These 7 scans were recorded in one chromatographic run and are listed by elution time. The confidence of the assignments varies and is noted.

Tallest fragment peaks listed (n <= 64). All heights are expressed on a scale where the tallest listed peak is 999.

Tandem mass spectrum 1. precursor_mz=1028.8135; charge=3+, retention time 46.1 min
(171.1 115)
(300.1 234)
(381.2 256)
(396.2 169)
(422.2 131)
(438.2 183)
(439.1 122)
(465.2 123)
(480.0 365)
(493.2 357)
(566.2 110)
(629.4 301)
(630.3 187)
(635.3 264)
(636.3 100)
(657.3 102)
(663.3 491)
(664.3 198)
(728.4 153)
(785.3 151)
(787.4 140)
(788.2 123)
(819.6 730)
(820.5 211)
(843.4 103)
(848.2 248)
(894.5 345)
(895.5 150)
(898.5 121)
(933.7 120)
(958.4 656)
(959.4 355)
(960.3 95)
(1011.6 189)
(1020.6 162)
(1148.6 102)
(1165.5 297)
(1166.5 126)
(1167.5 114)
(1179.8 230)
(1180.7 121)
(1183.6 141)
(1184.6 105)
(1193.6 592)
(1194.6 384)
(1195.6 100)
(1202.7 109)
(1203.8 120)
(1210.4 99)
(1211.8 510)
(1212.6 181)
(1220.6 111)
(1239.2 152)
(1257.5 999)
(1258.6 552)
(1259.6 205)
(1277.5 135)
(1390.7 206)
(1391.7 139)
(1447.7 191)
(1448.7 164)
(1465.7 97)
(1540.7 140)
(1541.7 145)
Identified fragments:
| m/z | ion |
|---|---|
| 171.1 | b2+ |
| 438.2 | b5+ |
| 480.0 | y10++ |
| 629.4 | y13++ |
| 635.3 | a8+ |
| 663.3 | b8+ |
| 664.3 | b8+ iso1 |
| 819.6 | y17++ |
| 848.2 | y18++ |
| 958.4 | y10+ |
| 959.4 | y10+ iso1 |
| 1202.7 | y25-H2O++ |
| 1211.8 | y25++ |
| 1257.5 | y13+ |
| 1258.6 | y13+ iso1 |
| 1390.7 | b15+ |
| 1391.7 | b15+ iso1 |
| 1447.7 | b16+ |
| 1448.7 | b16+ iso1 |
| 1540.7 | y16+ |
| 1541.7 | y16+ iso1 |
Peptide call: GLP[+15.9949]GPPGAP[+15.9949]GPQGFQGPPGEP[+15.9949]GEP[+15.9949]GASGPM[+15.9949]GPR
Certainty: 0.30
Other contenders: none

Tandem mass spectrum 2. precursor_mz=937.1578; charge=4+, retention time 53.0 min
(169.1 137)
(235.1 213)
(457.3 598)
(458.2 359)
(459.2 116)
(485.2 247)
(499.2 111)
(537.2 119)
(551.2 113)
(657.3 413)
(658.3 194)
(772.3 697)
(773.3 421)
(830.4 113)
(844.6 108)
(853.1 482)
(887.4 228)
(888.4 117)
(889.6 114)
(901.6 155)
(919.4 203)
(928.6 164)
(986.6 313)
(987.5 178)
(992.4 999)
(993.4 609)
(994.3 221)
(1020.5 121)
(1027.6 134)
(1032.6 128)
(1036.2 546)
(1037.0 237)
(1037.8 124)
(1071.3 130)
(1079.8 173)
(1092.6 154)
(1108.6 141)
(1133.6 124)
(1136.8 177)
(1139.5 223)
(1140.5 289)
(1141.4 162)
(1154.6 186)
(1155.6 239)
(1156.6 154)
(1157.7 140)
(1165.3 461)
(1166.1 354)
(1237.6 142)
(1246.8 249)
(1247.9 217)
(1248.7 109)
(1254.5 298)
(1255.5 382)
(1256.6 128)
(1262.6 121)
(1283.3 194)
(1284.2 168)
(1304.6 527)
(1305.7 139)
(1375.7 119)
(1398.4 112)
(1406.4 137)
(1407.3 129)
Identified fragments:
| m/z | ion |
|---|---|
| 485.2 | y3+ |
| 657.3 | y5+ |
| 658.3 | y5+ iso1 |
| 772.3 | y6+ |
| 773.3 | y6+ iso1 |
| 830.4 | b9+ |
| 853.1 | b19++ |
| 887.4 | b10+ |
| 888.4 | b10+ iso1 |
| 901.6 | b20++ |
| 986.6 | b22++ |
| 992.4 | y8+ |
| 993.4 | y8+ iso1 |
| 1036.2 | b23++ |
| 1079.8 | b24++ |
| 1136.8 | b26++ |
| 1139.5 | y9+ |
| 1154.6 | b13+ or y22-NH3++ |
| 1165.3 | b27++ |
| 1237.6 | b28-H2O++ |
| 1246.8 | b28++ |
| 1254.5 | y10+ |
| 1304.6 | b29++ |
| 1406.4 | b31++ |
Peptide call: GPQGHQGPAGP[+15.9949]PGPP[+15.9949]GP[+15.9949]P[+15.9949]GPP[+15.9949]GVSGGGYDFGYDGDFYR
Certainty: 0.20
Other contenders: GPQGHQGPAGPP[+15.9949]GP[+15.9949]P[+15.9949]GP[+15.9949]PGPP[+15.9949]GVSGGGYDFGYDGDFYR (0.15); GPQGHQGPAGP[+15.9949]PGP[+15.9949]P[+15.9949]GPP[+15.9949]GPP[+15.9949]GVSGGGYDFGYDGDFYR (0.15); GPQGHQGPAGPPGP[+15.9949]P[+15.9949]GP[+15.9949]P[+15.9949]GPP[+15.9949]GVSGGGYDFGYDGDFYR (0.05)
Too few site-determining ions to place the modification firmly.

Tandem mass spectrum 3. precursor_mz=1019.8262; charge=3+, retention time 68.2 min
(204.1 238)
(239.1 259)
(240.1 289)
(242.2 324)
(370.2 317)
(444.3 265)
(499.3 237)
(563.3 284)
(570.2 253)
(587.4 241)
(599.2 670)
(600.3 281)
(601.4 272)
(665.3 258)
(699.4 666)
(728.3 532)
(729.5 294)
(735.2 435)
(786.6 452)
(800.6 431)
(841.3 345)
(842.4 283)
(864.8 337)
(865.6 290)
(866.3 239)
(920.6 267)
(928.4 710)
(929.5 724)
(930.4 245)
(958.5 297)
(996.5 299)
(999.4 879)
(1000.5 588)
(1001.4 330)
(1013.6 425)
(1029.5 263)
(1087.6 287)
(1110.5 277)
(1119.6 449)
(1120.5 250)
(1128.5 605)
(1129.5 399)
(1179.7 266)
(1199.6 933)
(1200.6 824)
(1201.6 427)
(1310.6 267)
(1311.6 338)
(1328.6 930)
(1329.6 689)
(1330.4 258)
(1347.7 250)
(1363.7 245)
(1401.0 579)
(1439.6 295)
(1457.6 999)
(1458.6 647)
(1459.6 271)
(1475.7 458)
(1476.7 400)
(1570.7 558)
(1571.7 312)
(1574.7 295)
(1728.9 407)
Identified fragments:
| m/z | ion |
|---|---|
| 204.1 | y2+ |
| 239.1 | b2-H2O+ |
| 240.1 | b2-NH3+ |
| 370.2 | b3+ |
| 499.3 | b4+ |
| 570.2 | b5+ |
| 599.2 | y5+ |
| 600.3 | y5+ iso1 |
| 665.3 | y12++ or b11++ |
| 699.4 | b6+ |
| 728.3 | y6+ |
| 786.6 | y21+++ |
| 800.6 | b14++ |
| 841.3 | y7+ |
| 864.8 | y16++ or b15++ |
| 920.6 | b16-H2O++ or y17-NH3++ |
| 928.4 | y8+ |
| 958.5 | b8+ |
| 999.4 | y9+ |
| 1000.5 | y9+ iso1 |
| 1013.6 | precursor-H2O+++ |
| 1029.5 | b18++ |
| 1087.6 | b9+ |
| 1110.5 | y10-H2O+ |
| 1128.5 | y10+ |
| 1129.5 | y10+ iso1 |
| 1179.7 | y21++ |
| 1199.6 | y11+ |
| 1310.6 | b11-H2O+ or y12-H2O+ |
| 1311.6 | y12-NH3+ or b11-NH3+ |
| 1328.6 | y12+ |
| 1329.6 | y12+ iso1 |
| 1401.0 | y25++ |
| 1439.6 | y13-H2O+ |
| 1457.6 | y13+ |
| 1458.6 | y13+ iso1 |
| 1570.7 | y14+ |
| 1571.7 | y14+ iso1 |
| 1728.9 | b15+ or y16+ |
Peptide call: KQLEAEKMELQSALEEAEASLEHEEGK isolated at M+1
Certainty: 0.70
Other contenders: KQLEAEKMELQ[+0.9840]SALEEAEASLEHEEGK (0.20)
The 1 Da shift has two readings: isotope or deamidation.

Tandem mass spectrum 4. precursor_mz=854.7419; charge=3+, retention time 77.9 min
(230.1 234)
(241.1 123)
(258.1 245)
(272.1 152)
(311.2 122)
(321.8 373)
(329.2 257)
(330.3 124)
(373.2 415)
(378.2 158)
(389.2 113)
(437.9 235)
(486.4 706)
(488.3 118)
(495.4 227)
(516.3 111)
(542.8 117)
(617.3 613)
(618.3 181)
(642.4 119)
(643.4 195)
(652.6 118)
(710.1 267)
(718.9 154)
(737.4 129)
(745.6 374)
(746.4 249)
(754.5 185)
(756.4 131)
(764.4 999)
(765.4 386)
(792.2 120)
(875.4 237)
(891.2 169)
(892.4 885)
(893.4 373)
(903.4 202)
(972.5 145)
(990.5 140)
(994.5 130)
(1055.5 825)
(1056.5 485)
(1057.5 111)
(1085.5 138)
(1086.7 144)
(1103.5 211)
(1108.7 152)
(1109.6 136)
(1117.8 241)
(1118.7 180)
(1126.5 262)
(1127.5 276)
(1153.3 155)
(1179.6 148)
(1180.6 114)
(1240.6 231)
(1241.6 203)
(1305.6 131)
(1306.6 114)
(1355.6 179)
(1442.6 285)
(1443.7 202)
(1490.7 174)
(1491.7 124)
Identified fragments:
| m/z | ion |
|---|---|
| 230.1 | a2+ |
| 241.1 | b2-NH3+ |
| 258.1 | b2+ |
| 272.1 | y2+ |
| 311.2 | b3-H2O+ |
| 329.2 | b3+ |
| 373.2 | y3+ |
| 486.4 | y4+ |
| 617.3 | y5+ |
| 618.3 | y5+ iso1 |
| 642.4 | b6-H2O+ |
| 718.9 | b13++ |
| 745.6 | y19+++ or b14-H2O++ |
| 754.5 | b14++ |
| 756.4 | b7-NH3+ |
| 764.4 | y6+ |
| 765.4 | y6+ iso1 |
| 875.4 | y7-NH3+ |
| 891.2 | b16-H2O++ |
| 892.4 | y7+ |
| 893.4 | y7+ iso1 |
| 903.4 | b8-NH3+ |
| 990.5 | b9-NH3+ |
| 1055.5 | y8+ |
| 1056.5 | y8+ iso1 |
| 1086.7 | b19-H2O++ |
| 1103.5 | b10-NH3+ |
| 1117.8 | y19++ |
| 1126.5 | y9+ |
| 1153.3 | y20++ |
| 1240.6 | y10+ |
| 1241.6 | y10+ iso1 |
| 1305.6 | b12-NH3+ |
| 1306.6 | b12-NH3+ iso1 |
| 1355.6 | y11+ |
| 1442.6 | y12+ |
| 1443.7 | y12+ iso1 |
| 1490.7 | b14-NH3+ |
| 1491.7 | b14-NH3+ iso1 |
Peptide call: QEAPPHIFSISDNAYQFMLTD[-18.0106]R
Certainty: 0.80
Other contenders: QEAPPHIFSISDNAYQFMLT[-18.0106]DR (0.10)
Too few site-determining ions to place the modification firmly.

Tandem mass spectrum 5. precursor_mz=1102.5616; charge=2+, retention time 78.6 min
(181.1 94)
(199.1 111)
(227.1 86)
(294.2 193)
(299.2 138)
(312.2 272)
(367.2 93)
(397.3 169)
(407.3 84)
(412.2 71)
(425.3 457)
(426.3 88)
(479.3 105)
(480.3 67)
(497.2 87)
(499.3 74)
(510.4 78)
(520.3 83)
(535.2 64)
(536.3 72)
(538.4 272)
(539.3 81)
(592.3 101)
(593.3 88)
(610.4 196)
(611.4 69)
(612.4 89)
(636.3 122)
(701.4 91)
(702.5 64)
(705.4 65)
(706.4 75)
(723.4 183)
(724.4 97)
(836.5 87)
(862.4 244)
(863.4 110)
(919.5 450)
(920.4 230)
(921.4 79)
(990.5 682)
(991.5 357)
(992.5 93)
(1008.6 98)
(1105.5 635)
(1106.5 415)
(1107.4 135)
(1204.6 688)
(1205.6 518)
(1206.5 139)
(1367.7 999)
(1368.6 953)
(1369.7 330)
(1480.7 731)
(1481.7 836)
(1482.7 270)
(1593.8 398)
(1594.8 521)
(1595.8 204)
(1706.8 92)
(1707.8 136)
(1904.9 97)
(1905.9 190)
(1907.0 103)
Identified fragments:
| m/z | ion |
|---|---|
| 299.2 | b3+ |
| 479.3 | b5-H2O+ |
| 497.2 | b5+ |
| 535.2 | y4+ |
| 592.3 | b6-H2O+ |
| 610.4 | b6+ |
| 611.4 | b6+ iso1 |
| 636.3 | y5+ |
| 705.4 | b7-H2O+ |
| 706.4 | b7-NH3+ |
| 723.4 | b7+ |
| 724.4 | b7+ iso1 |
| 836.5 | b8+ |
| 862.4 | y7+ |
| 863.4 | y7+ iso1 |
| 919.5 | y8+ |
| 920.4 | y8+ iso1 |
| 990.5 | y9+ |
| 991.5 | y9+ iso1 |
| 1105.5 | y10+ |
| 1106.5 | y10+ iso1 |
| 1204.6 | y11+ |
| 1205.6 | y11+ iso1 |
| 1367.7 | y12+ |
| 1368.6 | y12+ iso1 |
| 1480.7 | y13+ |
| 1481.7 | y13+ iso1 |
| 1593.8 | y14+ |
| 1706.8 | y15+ |
| 1904.9 | y17+ |
Peptide call: IGQPTLLLYVDAGPETMTQR isolated at M+1
Certainty: 0.30
Other contenders: none

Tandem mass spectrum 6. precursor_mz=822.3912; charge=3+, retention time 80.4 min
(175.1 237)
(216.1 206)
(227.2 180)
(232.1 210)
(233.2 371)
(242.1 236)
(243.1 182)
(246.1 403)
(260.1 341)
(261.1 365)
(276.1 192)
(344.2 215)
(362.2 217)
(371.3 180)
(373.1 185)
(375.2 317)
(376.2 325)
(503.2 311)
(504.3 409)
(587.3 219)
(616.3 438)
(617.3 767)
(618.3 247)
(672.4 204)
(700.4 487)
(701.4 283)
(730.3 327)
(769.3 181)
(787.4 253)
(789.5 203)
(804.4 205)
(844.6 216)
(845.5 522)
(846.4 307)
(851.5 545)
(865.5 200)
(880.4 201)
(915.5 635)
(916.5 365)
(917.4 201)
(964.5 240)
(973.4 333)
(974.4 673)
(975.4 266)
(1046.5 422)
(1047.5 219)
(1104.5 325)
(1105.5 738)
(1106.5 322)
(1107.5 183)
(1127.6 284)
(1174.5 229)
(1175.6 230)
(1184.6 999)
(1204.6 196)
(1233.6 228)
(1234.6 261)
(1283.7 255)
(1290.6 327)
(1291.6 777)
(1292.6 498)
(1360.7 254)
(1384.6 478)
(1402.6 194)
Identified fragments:
| m/z | ion |
|---|---|
| 175.1 | y1+ |
| 242.1 | b2+ |
| 246.1 | y2+ |
| 371.3 | b3+ |
| 375.2 | y3+ |
| 504.3 | y4+ |
| 587.3 | b5+ |
| 616.3 | b11++ |
| 617.3 | y5+ |
| 618.3 | y5+ iso1 |
| 700.4 | b6+ |
| 701.4 | b6+ iso1 |
| 730.3 | y6+ |
| 769.3 | b7-H2O+ |
| 787.4 | b7+ |
| 845.5 | y7+ |
| 846.4 | y7+ iso1 |
| 915.5 | b8+ |
| 916.5 | b8+ iso1 |
| 974.4 | y8+ |
| 975.4 | y8+ iso1 |
| 1046.5 | b9+ |
| 1047.5 | b9+ iso1 |
| 1105.5 | y9+ |
| 1106.5 | y9+ iso1 |
| 1174.5 | b10+ |
| 1234.6 | y10+ |
| 1291.6 | y11+ |
| 1292.6 | y11+ iso1 |
| 1360.7 | b12+ |
| 1402.6 | y12-NH3+ |
Peptide call: KLETDISQMQGEMEDILQ[+0.9840]EAR
Certainty: 0.95
Other contenders: none
Error: +2.3 ppm

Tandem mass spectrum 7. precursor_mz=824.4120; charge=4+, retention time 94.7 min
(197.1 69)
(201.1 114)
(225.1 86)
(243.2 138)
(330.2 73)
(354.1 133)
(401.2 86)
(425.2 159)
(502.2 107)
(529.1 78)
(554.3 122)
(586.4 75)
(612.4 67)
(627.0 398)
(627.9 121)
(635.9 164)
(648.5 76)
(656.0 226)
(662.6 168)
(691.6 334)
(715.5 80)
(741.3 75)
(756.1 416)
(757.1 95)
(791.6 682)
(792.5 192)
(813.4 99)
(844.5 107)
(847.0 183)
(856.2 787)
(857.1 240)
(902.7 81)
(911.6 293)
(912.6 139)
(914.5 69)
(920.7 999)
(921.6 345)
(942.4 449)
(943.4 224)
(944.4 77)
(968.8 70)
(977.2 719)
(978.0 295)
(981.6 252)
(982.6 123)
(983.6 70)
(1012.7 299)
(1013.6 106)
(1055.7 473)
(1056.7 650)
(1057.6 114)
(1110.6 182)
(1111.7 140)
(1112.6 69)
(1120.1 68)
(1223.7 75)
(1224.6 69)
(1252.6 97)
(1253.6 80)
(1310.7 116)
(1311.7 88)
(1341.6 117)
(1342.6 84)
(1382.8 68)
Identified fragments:
| m/z | ion |
|---|---|
| 201.1 | y3++ |
| 401.2 | y3+ |
| 586.4 | y5+ |
| 612.4 | y10++ |
| 656.0 | y11++ |
| 691.6 | y12++ |
| 715.5 | y6+ |
| 756.1 | y13++ |
| 791.6 | y14++ |
| 813.4 | b7-NH3+ |
| 844.5 | y7+ |
| 847.0 | y15-H2O++ |
| 856.2 | y15++ |
| 911.6 | y16-H2O++ |
| 920.7 | y16++ |
| 942.4 | b8-NH3+ |
| 943.4 | b8-NH3+ iso1 |
| 977.2 | y17++ |
| 981.6 | y8+ |
| 982.6 | y8+ iso1 |
| 1012.7 | y18++ |
| 1056.7 | y28+++ |
| 1110.6 | y9+ |
| 1111.7 | y9+ iso1 |
| 1223.7 | y10+ |
| 1224.6 | y10+ iso1 |
| 1310.7 | y11+ |
| 1311.7 | y11+ iso1 |
Peptide call: QVEQ[+0.9840]EKSELQAALEEAEASLEHEEGKILR
Certainty: 0.30
Other contenders: QVEQEKSELQAALEEAEASLEHEEGKILR isolated at M+1 (0.25); Q[+0.9840]VEQEKSELQAALEEAEASLEHEEGKILR (0.20); QVEQEKSELQ[+0.9840]AALEEAEASLEHEEGKILR (0.05)

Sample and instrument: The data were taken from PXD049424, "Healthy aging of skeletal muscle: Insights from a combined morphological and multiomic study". The origin of the sample is Homo sapiens. Label-free proteomic profiling of healthy human skeletal muscle biopsies from two groups, to describe molecular differences in muscle under physiological conditions. The proteomes of the two groups were compared as part of a combined morphological, transcriptomic and proteomic study. Experimental condition: material: skeletal muscle biopsy; clinical group: healthy (no neuromuscular disorder); extract: whole tissue protein lysate, tryptic digest. Enzymatic digestion was performed using trypsin. Acquired on Orbitrap Fusion Lumos with HCD. Fragment tolerance: 0.5 m/z.